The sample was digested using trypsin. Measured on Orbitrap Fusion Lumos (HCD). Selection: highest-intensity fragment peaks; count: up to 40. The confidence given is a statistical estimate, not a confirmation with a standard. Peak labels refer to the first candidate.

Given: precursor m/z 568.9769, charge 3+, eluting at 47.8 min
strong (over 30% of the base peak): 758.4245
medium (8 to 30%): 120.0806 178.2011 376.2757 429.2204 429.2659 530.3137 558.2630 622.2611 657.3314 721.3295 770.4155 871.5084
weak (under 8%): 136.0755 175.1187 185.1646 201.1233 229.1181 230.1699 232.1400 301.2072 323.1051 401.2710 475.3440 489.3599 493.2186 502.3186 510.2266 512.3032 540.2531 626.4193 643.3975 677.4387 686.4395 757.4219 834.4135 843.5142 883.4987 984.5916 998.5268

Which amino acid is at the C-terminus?
Arginine (R)

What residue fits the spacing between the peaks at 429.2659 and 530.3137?
Gap 101.0478: threonine (T), residue mass 101.0477.

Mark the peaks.
y_1 +R: 175.1187
y_2 +G: 232.1400
y_4 +NM[Oxidation]: 493.2186
y_5 +E: 622.2611
y_6 +V: 721.3295
y_7 +L: 834.4135
b_1 +[TMT6plex]-A: 301.2072
b_3 +GA: 429.2659
b_4 +T: 530.3137
b_5 +L: 643.3975
b_6 +D: 758.4245
b_7 +I: 871.5084
b_8 +L: 984.5916
y_4-CH4SO: 429.2204
y_5-CH4SO: 558.2630
y_6-CH4SO: 657.3314
y_7-CH4SO: 770.4155
y_8-CH4SO: 883.4987
y_9-CH4SO: 998.5268
b_4-H2O: 512.3032
a_3: 401.2710
a_4: 502.3186
a_7: 843.5142
internal LD-CO: 201.1233
internal LD: 229.1181
whole tag: 230.1699

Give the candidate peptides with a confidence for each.
[TMT6plex]-AGATLDILVENM[Oxidation]GR - 99%

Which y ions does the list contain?
y1, y2, y4, y5, y6 and y7.

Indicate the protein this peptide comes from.
Beta-galactosidase (Glb1, P23780), residues 471 to 484 (not unique: other genes encoding it, 2).